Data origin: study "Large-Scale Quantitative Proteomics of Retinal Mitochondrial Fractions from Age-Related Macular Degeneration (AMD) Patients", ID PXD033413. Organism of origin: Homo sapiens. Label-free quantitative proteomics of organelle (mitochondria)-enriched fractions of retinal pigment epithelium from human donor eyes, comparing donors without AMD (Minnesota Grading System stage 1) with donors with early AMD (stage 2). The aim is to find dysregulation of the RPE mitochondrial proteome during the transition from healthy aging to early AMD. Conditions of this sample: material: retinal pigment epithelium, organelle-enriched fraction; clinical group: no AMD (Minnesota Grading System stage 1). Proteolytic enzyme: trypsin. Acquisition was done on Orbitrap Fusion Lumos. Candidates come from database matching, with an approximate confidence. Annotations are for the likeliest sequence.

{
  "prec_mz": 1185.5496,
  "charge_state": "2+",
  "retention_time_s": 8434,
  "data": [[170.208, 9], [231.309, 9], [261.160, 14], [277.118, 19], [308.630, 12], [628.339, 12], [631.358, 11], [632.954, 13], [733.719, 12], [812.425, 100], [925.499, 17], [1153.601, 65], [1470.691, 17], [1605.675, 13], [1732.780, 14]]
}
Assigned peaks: 628.339 (y5), 812.425 (y7), 925.499 (y8), 1153.601 (y10), 1470.691 (y13), 1732.780 (y15), 261.160 (b2), 277.118 (int FE)
Candidate: FLFETDFSDDPMLPSPDQLR
Confidence: 90%
Mods: none; Calculated monoisotopic mass: 2369.0886 Da; Mass error: -1.7 ppm; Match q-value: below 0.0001; Measured neutral mass: 2369.085 Da; Order not fixed by the main ion series: F1-L2, F3-T5, D6-F7, S8-D10, P11-M12, P14-S15, P16-R20